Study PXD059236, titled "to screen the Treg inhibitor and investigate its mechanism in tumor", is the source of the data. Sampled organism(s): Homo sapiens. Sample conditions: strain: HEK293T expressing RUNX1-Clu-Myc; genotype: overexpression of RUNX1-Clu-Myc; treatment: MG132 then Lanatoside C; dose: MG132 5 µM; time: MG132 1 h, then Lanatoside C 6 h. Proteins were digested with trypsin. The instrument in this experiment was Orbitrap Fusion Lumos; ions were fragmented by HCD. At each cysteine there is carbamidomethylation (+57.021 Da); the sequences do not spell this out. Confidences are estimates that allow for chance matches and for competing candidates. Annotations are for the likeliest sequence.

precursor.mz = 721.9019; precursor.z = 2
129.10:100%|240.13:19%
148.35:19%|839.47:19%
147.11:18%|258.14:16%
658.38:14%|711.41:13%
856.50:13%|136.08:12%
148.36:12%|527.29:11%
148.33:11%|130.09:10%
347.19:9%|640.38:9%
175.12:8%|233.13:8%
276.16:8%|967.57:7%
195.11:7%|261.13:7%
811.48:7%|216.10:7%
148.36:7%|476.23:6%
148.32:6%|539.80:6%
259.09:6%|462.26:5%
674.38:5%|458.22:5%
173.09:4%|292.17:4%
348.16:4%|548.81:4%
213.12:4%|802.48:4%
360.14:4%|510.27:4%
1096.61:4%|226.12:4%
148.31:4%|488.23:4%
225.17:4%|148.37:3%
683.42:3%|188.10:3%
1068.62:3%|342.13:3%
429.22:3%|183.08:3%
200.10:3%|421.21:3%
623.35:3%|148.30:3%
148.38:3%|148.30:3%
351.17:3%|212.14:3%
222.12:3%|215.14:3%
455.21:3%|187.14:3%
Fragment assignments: y1 = 147.11 | y2 = 276.16 | y3 = 347.19 | y4 = 476.23 | b4 = 527.29 | b5 = 640.38 | b6 = 711.41 | b7 = 839.47 | b8 = 967.57 | b9 = 1096.61 | b9++ = 548.81 | y1-H2O = 129.10 | y1-NH3 = 130.09 | y2-H2O = 258.14 | y4-H2O = 458.22 | b4-NH3 = 510.27 | b5-NH3 = 623.35 | b9-H2O++ = 539.80 | a6 = 683.42 | a7 = 811.48 | a9 = 1068.62
Interpretation: RLQEIAQKEAEK (0.99)
Modifications: none; Elemental formula: C61H107N19O21; Precursor mass error: +0.2 ppm; Share of listed intensity explained: 51%; Bond coverage: 8 of 11; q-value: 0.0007; Protein: Ribonucleases P/MRP protein subunit POP1 (POP1, Q99575); Location: 154-165; Observed mass: 1441.789 Da; Stretches of unproven order: R1-E4